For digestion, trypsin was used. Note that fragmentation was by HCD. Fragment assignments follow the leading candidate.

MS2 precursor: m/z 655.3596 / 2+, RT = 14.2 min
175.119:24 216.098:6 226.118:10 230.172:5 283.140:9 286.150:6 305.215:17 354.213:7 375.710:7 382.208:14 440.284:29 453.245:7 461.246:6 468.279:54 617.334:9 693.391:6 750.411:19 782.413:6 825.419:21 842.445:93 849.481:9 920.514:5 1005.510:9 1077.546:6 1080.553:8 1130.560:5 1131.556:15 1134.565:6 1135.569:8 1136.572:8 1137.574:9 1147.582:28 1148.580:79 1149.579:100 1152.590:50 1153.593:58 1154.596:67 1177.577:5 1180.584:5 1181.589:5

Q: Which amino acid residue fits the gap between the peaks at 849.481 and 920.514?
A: Observed 71.033, residue mass 71.037, matched to alanine (A).

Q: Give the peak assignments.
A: y1 +R at 175.119; y4 +ASQ at 461.246; y6 +GV at 617.334; y8 +PQ at 842.445; b1 +(+304.21)-Y at 468.279; b3 +PQ at 693.391; b4 +G at 750.411; b5 +V at 849.481; b6 +A at 920.514; y2-NH3 at 286.150; y8-NH3 at 825.419; a1 at 440.284; int PQG at 283.140; int PQGV at 382.208; int PQGVA at 453.245; tag ion at 305.215

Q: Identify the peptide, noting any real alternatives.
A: (+304.21)-YPQGVASQR
Reliability: very likely
Close rivals: none found

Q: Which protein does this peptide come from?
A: Insulin-like growth factor 2 mRNA-binding protein 2 (IGF2BP2, Q9Y6M1), residues 589 to 597.

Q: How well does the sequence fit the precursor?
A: From the calculated m/z, 655.3628, an error of -4.9 ppm follows.

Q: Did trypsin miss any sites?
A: None.